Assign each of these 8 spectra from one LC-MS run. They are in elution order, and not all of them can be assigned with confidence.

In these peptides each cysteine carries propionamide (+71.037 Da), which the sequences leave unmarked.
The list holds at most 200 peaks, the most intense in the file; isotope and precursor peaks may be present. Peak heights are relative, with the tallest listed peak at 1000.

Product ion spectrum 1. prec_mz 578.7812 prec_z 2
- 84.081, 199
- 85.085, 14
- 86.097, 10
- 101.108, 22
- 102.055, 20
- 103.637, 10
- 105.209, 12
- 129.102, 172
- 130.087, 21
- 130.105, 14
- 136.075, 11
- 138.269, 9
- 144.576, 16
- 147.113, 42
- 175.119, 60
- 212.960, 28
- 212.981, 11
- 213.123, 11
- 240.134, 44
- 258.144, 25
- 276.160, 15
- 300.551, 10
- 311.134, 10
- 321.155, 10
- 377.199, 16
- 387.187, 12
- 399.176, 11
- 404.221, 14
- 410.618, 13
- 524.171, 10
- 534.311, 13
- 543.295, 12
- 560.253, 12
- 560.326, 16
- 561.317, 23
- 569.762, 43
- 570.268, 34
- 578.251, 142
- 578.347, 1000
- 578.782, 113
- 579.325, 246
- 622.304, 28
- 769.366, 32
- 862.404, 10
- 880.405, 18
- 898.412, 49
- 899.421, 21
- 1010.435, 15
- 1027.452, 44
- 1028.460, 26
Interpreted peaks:
147.113	y1 +K
276.160	y2 +E
377.199	y3 +T
622.304	y6 +GST
769.366	y7 +F
898.412	y8 +E
1027.452	y9 +E
258.144	b2 +KE
387.187	b3 +E
880.405	b8
129.102	y1-H2O
130.087	y1-NH3
1010.435	y9-NH3
240.134	b2-H2O
862.404	b8-H2O
101.108	a1
569.762	prec-NH3 2+
84.081	imm. K-NH3
102.055	imm. E
85.085	imm. K-NH3 isotope
130.105	y1-H2O isotope
570.268	prec-NH3 2+ isotope
899.421	y8 isotope
1028.460	y9 isotope
Proposed sequence: KEEFGSTTEK via the M+1 peak
P(correct): 99%
Calculated mass: 1154.5455 Da; Cleavages seen: 7 of 9; Observed mass: 1155.548 Da (M+1 peak)

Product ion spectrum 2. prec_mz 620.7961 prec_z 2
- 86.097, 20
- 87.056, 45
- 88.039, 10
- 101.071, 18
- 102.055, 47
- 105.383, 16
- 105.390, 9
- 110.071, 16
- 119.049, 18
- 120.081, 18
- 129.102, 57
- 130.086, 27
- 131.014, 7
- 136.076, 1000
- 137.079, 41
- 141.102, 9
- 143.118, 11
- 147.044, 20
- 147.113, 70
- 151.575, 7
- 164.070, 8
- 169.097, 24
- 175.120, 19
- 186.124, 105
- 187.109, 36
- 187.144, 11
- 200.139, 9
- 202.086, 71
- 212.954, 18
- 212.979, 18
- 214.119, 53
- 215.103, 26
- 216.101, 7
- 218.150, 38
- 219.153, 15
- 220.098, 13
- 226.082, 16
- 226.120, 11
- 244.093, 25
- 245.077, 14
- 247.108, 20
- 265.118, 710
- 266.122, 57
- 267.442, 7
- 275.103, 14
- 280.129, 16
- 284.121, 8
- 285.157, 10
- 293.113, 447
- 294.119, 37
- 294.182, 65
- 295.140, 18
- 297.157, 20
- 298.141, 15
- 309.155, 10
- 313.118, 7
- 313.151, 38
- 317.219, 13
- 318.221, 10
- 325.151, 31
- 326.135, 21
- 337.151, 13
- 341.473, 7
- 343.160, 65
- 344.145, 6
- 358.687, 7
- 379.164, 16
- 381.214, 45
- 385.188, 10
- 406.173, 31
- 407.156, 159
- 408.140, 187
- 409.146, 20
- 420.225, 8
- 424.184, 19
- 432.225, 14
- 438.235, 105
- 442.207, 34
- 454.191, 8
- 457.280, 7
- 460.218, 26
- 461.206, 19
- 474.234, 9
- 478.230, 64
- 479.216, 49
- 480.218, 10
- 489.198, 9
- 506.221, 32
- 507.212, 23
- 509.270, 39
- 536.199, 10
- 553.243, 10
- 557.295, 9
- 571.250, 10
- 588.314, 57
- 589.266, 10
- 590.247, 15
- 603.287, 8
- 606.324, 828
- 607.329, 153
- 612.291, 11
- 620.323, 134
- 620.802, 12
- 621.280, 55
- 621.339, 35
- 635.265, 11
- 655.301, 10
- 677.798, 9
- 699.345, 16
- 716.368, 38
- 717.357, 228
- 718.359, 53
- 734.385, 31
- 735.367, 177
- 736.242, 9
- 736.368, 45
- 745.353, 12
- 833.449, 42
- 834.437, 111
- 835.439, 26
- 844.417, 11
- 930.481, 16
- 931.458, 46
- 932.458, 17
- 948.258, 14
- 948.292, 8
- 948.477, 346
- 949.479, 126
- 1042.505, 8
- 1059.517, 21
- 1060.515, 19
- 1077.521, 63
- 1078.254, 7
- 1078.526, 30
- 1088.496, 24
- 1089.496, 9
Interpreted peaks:
147.113	y1 +K
294.182	y2 +F
381.214	y3 +S
438.235	y4 +G
509.270	y5 +A
606.324	y6 +P
734.385	y7 +Q
833.449	y8 +V
948.477	y9 +N[Deamidated]
1077.521	y10 +E
293.113	b2 +YE
408.140	b3 +N[Deamidated]
507.212	b4 +V
635.265	b5 +Q
129.102	y1-H2O
130.086	y1-NH3
420.225	y4-H2O
588.314	y6-H2O
716.368	y7-H2O
717.357	y7-NH3
358.687	y7-H2O 2+
931.458	y9-NH3
1059.517	y10-H2O
275.103	b2-H2O
489.198	b4-H2O
265.118	a2
479.216	a4
141.102	int. PA-CO
169.097	int. PA
187.109	int. N[Deamidated]V-CO
215.103	int. N[Deamidated]V
226.120	int. QP
245.077	int. EN[Deamidated]
297.157	int. QPA
313.151	int. PAGS
326.135	int. EN[Deamidated]V-H2O
343.160	int. N[Deamidated]VQ
344.145	int. EN[Deamidated]V
460.218	int. PAGSF
101.071	imm. Q
102.055	imm. E
120.081	imm. F
136.076	imm. Y
137.079	imm. Y isotope
266.122	a2 isotope
294.119	b2 isotope
409.146	b3 isotope
480.218	a4 isotope
607.329	y6 isotope
718.359	y7-NH3 isotope
932.458	y9-NH3 isotope
949.479	y9 isotope
1060.515	y10-H2O isotope
1078.526	y10 isotope
Proposed sequence: YEN[Deamidated]VQPAGSFK
P(correct): 75%
Also possible: YENVQ[Deamidated]PAGSFK (confidence 25%)
Observed mass: 1239.578 Da

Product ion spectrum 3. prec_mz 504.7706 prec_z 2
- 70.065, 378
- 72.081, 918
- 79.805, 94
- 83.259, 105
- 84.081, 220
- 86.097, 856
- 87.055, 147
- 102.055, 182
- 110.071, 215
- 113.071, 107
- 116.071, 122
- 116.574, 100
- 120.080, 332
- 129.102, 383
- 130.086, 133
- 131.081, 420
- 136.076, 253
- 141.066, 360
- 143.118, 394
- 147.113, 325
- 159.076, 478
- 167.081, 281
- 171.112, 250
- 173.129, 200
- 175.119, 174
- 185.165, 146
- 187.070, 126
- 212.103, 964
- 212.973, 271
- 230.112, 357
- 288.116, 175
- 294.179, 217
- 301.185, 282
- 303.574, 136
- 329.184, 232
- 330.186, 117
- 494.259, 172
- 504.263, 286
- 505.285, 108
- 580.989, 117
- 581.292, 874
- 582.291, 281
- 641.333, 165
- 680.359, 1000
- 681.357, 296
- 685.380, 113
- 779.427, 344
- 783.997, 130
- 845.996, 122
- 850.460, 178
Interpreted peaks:
147.113	y1 +K
294.179	y2 +F
494.259	y4 +GE[Methyl]
581.292	y5 +S
680.359	y6 +V
779.427	y7 +V
850.460	y8 +A
159.076	b2 +GT
230.112	b3 +A
329.184	b4 +V
129.102	y1-H2O
130.086	y1-NH3
141.066	b2-H2O
212.103	b3-H2O
131.081	a2
301.185	a4
143.118	int. AV-CO
171.112	int. AV
288.116	int. SGE[Methyl]
72.081	imm. V
84.081	imm. K-NH3
120.080	imm. F
330.186	b4 isotope
582.291	y5 isotope
681.357	y6 isotope
Proposed sequence: GTAVVSGE[Methyl]FK
P(correct): 90%
Calculated mass: 1007.5288 Da; Cleavages seen: 7 of 9; Observed mass: 1007.527 Da

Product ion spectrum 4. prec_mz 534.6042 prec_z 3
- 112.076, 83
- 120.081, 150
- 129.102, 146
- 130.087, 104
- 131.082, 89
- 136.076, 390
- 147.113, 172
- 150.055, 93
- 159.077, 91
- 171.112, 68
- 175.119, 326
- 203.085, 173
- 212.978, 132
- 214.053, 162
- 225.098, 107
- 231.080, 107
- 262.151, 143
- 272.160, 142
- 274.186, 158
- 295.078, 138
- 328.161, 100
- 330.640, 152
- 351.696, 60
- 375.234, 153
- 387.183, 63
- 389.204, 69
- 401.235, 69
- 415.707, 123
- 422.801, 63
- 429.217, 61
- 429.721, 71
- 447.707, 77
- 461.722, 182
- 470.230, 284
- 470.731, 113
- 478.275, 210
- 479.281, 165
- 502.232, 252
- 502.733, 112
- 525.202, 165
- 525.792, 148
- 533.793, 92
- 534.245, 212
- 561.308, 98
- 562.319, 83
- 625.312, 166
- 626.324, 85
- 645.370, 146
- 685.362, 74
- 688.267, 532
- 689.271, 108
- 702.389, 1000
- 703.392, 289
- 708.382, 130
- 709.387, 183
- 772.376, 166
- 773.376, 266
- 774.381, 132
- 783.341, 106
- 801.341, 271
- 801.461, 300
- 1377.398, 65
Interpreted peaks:
175.119	y1 +R
262.151	y2 +S
375.234	y3 +L
645.370	y5 +NK[Formyl]
702.389	y6 +G
351.696	y6 2+
801.461	y7 +V
401.235	y7 2+
225.098	b2 +SH
525.202	b5 +GQD
688.267	b6 +Y
801.341	b7 +L
685.362	y6-NH3
783.341	b7-H2O
328.161	int. GNK[Formyl]
136.076	imm. Y
689.271	b6 isotope
703.392	y6 isotope
Proposed sequence: SHGQDYLVGNK[Formyl]LSR
P(correct): 90%
Calculated mass: 1600.7958 Da; Cleavages seen: 9 of 13; Observed mass: 1600.791 Da

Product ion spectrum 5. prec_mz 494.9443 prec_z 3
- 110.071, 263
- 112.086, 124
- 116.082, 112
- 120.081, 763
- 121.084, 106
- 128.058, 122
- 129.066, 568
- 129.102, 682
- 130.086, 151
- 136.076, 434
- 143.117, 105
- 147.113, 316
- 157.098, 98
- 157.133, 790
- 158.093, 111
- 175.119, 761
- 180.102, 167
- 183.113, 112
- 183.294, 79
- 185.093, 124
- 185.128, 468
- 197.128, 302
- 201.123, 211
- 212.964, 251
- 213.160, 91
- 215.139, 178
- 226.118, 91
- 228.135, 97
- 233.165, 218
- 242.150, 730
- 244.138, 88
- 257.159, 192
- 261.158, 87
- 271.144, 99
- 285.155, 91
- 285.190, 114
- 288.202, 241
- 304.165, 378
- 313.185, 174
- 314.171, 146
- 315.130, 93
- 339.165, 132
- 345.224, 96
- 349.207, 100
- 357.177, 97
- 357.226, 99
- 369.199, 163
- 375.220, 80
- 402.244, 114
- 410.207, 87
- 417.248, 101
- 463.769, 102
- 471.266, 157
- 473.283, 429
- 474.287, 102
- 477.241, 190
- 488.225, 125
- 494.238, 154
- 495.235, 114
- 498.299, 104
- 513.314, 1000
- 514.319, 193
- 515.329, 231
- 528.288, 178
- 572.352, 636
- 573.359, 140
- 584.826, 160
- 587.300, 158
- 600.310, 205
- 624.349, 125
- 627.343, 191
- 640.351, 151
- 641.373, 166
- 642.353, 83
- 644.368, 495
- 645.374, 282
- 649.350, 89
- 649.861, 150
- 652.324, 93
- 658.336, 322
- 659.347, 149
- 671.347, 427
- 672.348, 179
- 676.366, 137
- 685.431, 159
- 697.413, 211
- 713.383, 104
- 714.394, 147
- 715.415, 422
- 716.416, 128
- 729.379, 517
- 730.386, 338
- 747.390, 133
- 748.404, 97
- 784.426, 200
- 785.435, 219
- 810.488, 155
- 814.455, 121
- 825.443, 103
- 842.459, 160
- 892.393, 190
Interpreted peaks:
175.119	y1 +R
288.202	y2 +L
513.314	y4 +PQ
257.159	y4 2+
641.373	y5 +Q
498.299	y9 2+
488.225	b3 +RW[Oxidation]E
587.300	b4 +V
658.336	b5 +A
729.379	b6 +A
842.459	b7 +L
158.093	y1-NH3
624.349	y5-NH3
477.241	b8-NH3 2+
814.455	a7
242.150	int. VAA
313.185	int. ALQ
112.086	imm. R-NH3
514.319	y4 isotope
730.386	b6 isotope
Proposed sequence: RW[Oxidation]EVAALQPQLR
P(correct): 70%
Observed mass: 1481.811 Da

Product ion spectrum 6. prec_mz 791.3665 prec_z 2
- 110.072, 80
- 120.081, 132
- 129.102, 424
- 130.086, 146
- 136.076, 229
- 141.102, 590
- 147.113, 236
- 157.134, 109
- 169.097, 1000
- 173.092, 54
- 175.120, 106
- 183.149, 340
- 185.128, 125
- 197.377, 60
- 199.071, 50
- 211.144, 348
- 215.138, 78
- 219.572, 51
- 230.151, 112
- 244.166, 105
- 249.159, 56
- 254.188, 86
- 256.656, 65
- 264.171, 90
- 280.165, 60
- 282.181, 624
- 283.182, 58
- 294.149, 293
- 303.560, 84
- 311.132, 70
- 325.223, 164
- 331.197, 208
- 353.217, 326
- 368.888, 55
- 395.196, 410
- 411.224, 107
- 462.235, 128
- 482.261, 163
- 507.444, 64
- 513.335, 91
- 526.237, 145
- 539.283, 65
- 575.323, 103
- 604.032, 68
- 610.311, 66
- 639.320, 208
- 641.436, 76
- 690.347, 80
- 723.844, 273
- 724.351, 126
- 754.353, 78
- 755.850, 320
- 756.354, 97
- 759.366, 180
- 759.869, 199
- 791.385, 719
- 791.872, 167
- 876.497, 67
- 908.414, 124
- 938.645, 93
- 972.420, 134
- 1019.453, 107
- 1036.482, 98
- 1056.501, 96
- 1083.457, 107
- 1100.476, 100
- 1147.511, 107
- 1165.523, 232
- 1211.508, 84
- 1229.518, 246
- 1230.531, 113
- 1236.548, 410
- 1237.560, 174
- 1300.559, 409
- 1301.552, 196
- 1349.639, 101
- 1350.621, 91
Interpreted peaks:
147.113	y1 +K
294.149	y2 +M[Oxidation]
395.196	y3 +T
526.237	y4 +M
639.320	y5 +L
754.353	y6 +D
972.420	y7 +W[Dioxidation]
1100.476	y8 +Q
1229.518	y9 +E
1300.559	y10 +A
755.850	y12 2+ +PL
169.097	b2 +AP
282.181	b3 +L
353.217	b4 +A
482.261	b5 +E
1056.501	b9
129.102	y1-H2O
130.086	y1-NH3
230.151	y2-CH4SO
331.197	y3-CH4SO
462.235	y4-CH4SO
575.323	y5-CH4SO
690.347	y6-CH4SO
908.414	y7-CH4SO
1036.482	y8-CH4SO
1083.457	y8-NH3
1165.523	y9-CH4SO
1211.508	y9-H2O
1349.639	y11-CH4SO
264.171	b3-H2O
141.102	a2
254.188	a3
325.223	a4
759.366	prec-CH4SO 2+
157.134	int. LA-CO
183.149	int. PL-CO
185.128	int. LA
211.144	int. PL
411.224	int. PLAE
539.283	int. PLAEQ
283.182	b3 isotope
756.354	y12 2+ isotope
759.869	prec-CH4SO 2+ isotope
1230.531	y9 isotope
1301.552	y10 isotope
Proposed sequence: APLAEQW[Dioxidation]DLMTM[Oxidation]K
P(correct): 90%
Calculated mass: 1580.7215 Da; Cleavages seen: 12 of 12; Observed mass: 1580.718 Da

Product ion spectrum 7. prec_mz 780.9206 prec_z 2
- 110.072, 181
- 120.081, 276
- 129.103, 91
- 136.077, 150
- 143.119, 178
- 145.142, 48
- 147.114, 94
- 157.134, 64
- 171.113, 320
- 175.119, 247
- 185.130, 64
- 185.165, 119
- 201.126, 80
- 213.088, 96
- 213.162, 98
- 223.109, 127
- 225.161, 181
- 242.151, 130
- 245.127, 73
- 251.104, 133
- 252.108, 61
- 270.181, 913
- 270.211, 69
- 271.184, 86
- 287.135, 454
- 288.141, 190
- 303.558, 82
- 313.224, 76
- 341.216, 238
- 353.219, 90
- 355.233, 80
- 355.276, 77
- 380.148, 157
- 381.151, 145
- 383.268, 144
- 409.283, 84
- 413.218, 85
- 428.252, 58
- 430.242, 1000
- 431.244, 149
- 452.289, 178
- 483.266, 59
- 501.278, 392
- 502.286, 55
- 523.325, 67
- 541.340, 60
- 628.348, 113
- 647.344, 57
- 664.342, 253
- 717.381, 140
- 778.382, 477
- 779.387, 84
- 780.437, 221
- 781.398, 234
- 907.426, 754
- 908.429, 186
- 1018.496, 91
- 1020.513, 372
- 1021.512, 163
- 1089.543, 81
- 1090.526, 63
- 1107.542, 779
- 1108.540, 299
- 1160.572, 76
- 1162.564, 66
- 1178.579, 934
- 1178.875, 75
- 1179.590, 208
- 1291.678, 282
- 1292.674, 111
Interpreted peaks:
175.119	y1 +R
430.242	y4 +PAS
501.278	y5 +A
664.342	y6 +Y
778.382	y7 +N
907.426	y8 +E
1020.513	y9 +L
1107.542	y10 +S
1178.579	y11 +A
171.113	b2 +GL
270.181	b3 +V
383.268	b4 +I
541.340	b6 +AS
245.127	y2-NH3
413.218	y4-NH3
483.266	y5-H2O
1089.543	y10-H2O
1090.526	y10-NH3
1160.572	y11-H2O
523.325	b6-H2O
143.119	a2
157.134	int. IA-CO
185.130	int. IA
185.165	int. LV-CO
213.162	int. LV
136.077	imm. Y
271.184	b3 isotope
431.244	y4 isotope
502.286	y5 isotope
779.387	y7 isotope
908.429	y8 isotope
1021.512	y9 isotope
1108.540	y10 isotope
1179.590	y11 isotope
Proposed sequence: GLVIASLENYAPASR
P(correct): 99%
Calculated mass: 1559.8308 Da; Cleavages seen: 11 of 14; Observed mass: 1559.827 Da

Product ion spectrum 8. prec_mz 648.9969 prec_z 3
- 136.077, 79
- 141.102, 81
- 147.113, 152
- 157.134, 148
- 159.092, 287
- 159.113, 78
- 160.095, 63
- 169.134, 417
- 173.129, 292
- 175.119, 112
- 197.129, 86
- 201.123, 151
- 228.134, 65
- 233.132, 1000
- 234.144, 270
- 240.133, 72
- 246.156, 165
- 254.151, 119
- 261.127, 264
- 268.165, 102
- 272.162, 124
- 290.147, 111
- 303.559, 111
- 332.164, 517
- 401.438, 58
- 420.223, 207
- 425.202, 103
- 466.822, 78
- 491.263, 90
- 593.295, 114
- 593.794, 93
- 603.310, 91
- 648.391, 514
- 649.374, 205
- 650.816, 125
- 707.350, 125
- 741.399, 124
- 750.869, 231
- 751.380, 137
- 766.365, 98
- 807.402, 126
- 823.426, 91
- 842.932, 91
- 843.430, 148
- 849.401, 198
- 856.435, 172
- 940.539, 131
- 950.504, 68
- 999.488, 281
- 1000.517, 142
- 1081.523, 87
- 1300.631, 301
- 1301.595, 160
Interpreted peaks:
147.113	y1 +K
234.144	y2 +S
420.223	y3 +W
491.263	y4 +A
741.399	y6 +HL
856.435	y7 +D
999.488	y8 +E[Methyl]
593.295	y10 2+ +SV
1300.631	y11 +D
650.816	y11 2+
707.350	y12 2+ +I
750.869	y13 2+ +S
807.402	y14 2+ +L
842.932	y15 2+ +A
261.127	b2 +M[Oxidation]I
332.164	b3 +A
1081.523	y9-NH3
197.129	b2-CH4SO
268.165	b3-CH4SO
233.132	a2
173.129	int. LS-CO
201.123	int. LS
254.151	int. ALS-H2O
272.162	int. ALS
159.092	imm. W
160.095	imm. W isotope
593.794	y10 2+ isotope
843.430	y15 2+ isotope
Proposed sequence: M[Oxidation]IALSIDSVE[Methyl]DHLAWSK
P(correct): 90%
Calculated mass: 1943.9663 Da; Cleavages seen: 13 of 16; Observed mass: 1943.969 Da

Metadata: Sample from Bos taurus. Recorded for this sample: strain: German Holstein; material: kidney cortex and medulla; medium: total mixed ration, 15% crude protein. Enzyme used for proteolysis: trypsin. MS/MS acquired on Q Exactive HF.